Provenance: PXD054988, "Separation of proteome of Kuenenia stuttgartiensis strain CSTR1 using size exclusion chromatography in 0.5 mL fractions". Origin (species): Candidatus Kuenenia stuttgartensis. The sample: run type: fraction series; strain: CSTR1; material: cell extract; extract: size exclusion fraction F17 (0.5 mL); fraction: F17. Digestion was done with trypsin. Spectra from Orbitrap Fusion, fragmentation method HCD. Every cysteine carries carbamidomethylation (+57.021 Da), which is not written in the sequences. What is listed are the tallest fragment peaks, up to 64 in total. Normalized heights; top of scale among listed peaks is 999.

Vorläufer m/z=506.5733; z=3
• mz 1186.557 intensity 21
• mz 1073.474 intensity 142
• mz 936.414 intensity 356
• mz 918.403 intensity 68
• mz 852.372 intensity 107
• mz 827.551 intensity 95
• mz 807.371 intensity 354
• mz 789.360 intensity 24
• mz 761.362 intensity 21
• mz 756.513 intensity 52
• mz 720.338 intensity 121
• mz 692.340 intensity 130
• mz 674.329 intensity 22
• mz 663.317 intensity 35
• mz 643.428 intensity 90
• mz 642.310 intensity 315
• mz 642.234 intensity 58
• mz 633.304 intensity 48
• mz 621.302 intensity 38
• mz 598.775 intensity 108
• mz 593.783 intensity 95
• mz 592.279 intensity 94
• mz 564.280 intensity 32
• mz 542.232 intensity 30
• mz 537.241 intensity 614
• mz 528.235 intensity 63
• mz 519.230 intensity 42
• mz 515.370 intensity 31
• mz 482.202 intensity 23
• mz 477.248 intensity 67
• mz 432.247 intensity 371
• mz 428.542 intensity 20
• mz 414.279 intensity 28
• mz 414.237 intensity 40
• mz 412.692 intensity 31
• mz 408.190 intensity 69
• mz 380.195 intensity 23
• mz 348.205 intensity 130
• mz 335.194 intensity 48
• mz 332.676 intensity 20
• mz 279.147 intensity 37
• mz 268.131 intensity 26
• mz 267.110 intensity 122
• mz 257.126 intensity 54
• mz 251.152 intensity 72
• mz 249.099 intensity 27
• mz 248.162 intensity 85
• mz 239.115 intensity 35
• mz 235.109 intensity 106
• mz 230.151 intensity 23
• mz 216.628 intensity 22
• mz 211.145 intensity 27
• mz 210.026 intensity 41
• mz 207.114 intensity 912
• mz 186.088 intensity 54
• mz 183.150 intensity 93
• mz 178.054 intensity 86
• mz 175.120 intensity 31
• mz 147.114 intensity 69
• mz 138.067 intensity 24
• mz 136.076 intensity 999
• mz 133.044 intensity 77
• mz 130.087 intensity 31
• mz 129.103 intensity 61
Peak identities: {"147.114": "y1 +K", "248.162": "y2 +T", "335.194": "y3 +S", "432.247": "y4 +P", "216.628": "y4++", "592.279": "y5 +C", "663.317": "y6 +A", "720.338": "y7 +G", "807.371": "y8 +S", "936.414": "y9 +E", "1073.474": "y10 +H", "537.241": "y10++", "1186.557": "y11 +L", "593.783": "y11++", "642.310": "y12++ +P", "428.542": "y12+++", "235.109": "b2 +AY", "129.103": "y1-H2O", "130.087": "y1-NH3", "230.151": "y2-H2O", "414.237": "y4-H2O", "789.360": "y8-H2O", "918.403": "y9-H2O", "528.235": "y10-H2O++", "633.304": "y12-H2O++", "207.114": "a2", "183.150": "internal PL-CO", "211.145": "internal PL", "239.115": "internal HE-CO", "249.099": "internal HE-H2O", "251.152": "internal LH", "267.110": "internal HE", "348.205": "internal PLH", "380.195": "internal LHE", "477.248": "internal PLHE", "564.280": "internal PLHES", "621.302": "internal PLHESG", "133.044": "imm. C(cam)", "136.076": "imm. Y"}
Best candidate: AYPLHESGACPSTK [very strong, 99%]
Mods: only the fixed ones; Error: +0.0 ppm; Cleavages seen: 12 of 13; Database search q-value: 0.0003; Specificity: one end was not made by the enzyme